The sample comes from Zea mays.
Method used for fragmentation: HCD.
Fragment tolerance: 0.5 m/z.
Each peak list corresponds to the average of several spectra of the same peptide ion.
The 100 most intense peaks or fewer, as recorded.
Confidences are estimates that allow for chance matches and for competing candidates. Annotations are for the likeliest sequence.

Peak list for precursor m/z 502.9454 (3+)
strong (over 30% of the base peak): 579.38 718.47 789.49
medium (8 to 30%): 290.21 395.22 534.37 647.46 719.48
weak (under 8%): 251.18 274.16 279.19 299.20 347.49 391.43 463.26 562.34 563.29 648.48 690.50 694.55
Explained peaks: 395.22 = y3 | 579.38 = y5 | 290.21 = y5++ | 789.49 = y7 | 534.37 = b4 | 647.46 = b5 | 718.47 = b6 | 562.34 = y5-NH3 | 690.50 = a6 | 563.29 = y5-NH3 iso1 | 648.48 = b5 iso1 | 719.48 = b6 iso1
Best candidate: HWPLIAPLPSYGR 0.90
Mods: none
Chemical formula: C73H107N19O16
Calculated monoisotopic mass: 1505.8143 Da
Intensity explained: 97%
Cleavages seen: 5 of 12
Residues whose order the peaks leave open: H1-L4, P7-L8, P9-S10, Y11-R13